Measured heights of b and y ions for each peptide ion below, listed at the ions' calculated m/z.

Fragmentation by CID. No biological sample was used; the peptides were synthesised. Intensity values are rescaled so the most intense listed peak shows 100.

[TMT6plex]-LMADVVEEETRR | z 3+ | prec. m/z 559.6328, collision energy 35
{175.119, 16} = y1;
{216.638, 10} = y3^2;
{281.159, 7} = y4^2;
{331.220, 6} = y2;
{343.254, 10} = b1;
{345.680, 19} = y5^2;
{410.201, 6} = y6^2;
{432.268, 4} = y3;
{459.736, 12} = y7^2;
{474.295, 10} = b2;
{509.270, 100} = y8^2;
{545.332, 68} = b3;
{566.783, 1} = y9^2;
{602.302, 34} = y10^2;
{660.359, 84} = b4;
{667.822, 13} = y11^2;
{690.353, 6} = y5;
{751.890, 56} = b11^2;
{759.427, 93} = b5;
{819.396, 4} = y6;
{858.496, 16} = b6;
{987.538, 13} = b7;
{1116.581, 3} = b8;
{1245.623, 6} = b9;
{1346.671, 3} = b10

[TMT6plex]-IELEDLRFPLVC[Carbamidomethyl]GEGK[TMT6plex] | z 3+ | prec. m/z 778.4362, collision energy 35
{343.254, 2} = b1;
{376.276, 3} = y1;
{433.297, 2} = y2;
{472.297, 3} = b2;
{549.821, 2} = b7^2;
{618.336, 2} = y9^2;
{619.361, 1} = y4;
{623.356, 1} = b8^2;
{714.424, 4} = b4;
{728.424, 2} = b10^2;
{752.929, 100} = y11^2;
{829.450, 40} = b5;
{878.460, 2} = y6;
{886.484, 3} = b13^2;
{931.506, 3} = y14^2;
{951.006, 2} = b14^2;
{979.516, 2} = b15^2;
{996.027, 3} = y15^2;
{1088.597, 16} = y8;
{1235.666, 2} = y9

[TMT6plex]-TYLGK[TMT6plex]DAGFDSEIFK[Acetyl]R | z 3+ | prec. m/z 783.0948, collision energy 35
{303.192, 1} = y4^2;
{331.218, 4} = b1;
{345.224, 3} = y2;
{492.293, 4} = y3;
{494.281, 7} = b2;
{511.326, 6} = b5^2;
{568.839, 100} = b6^2;
{604.358, 9} = b7^2;
{605.377, 15} = y4;
{606.306, 4} = y10^2;
{607.365, 11} = b3;
{632.869, 13} = b8^2;
{663.820, 2} = y11^2;
{664.387, 3} = b4;
{706.403, 9} = b9^2;
{734.420, 5} = y5;
{763.916, 79} = b10^2;
{807.432, 6} = b11^2;
{821.452, 49} = y6;
{842.449, 3} = y12^2;
{870.960, 20} = y13^2;
{871.954, 39} = b12^2;
{927.502, 12} = y14^2;
{928.496, 25} = b13^2;
{936.479, 8} = y7;
{1002.030, 7} = b14^2;
{1009.033, 21} = y15^2;
{1021.645, 1} = b5;
{1083.547, 3} = y8;
{1087.083, 16} = b15^2;
{1136.672, 3} = b6;
{1140.568, 6} = y9;
{1207.709, 2} = b7;
{1211.605, 35} = y10;
{1264.730, 2} = b8;
{1326.632, 3} = y11;
{1411.799, 2} = b9